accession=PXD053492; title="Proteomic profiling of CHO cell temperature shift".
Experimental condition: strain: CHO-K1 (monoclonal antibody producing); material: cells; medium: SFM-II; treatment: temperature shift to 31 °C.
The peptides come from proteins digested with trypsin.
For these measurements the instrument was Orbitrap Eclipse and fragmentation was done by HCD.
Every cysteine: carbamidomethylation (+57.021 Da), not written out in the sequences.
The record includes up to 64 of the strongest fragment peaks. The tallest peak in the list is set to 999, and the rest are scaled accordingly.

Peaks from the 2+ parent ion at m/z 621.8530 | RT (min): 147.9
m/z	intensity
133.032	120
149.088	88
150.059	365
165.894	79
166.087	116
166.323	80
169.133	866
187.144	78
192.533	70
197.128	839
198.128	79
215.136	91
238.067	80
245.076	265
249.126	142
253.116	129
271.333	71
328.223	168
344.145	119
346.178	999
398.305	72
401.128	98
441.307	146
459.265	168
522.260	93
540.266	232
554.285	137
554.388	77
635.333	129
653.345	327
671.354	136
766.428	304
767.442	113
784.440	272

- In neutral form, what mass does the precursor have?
  Multiplying (m/z − 1.00728) by 2 gives a neutral mass of 1241.691 Da.

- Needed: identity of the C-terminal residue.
  Methionine (M).

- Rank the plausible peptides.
  EDVLTLLLPVM (99%)

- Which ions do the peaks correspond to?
  346.178 → y3
169.133 → int(PV-CO)
197.128 → int(PV)
150.059 → y1
653.345 → b6-H2O
766.428 → b7-H2O
784.440 → b7
245.076 → b2
540.266 → b5-H2O
328.223 → int(LTL)
459.265 → y4
441.307 → int(LTLL)
249.126 → y2
671.354 → b6
344.145 → b3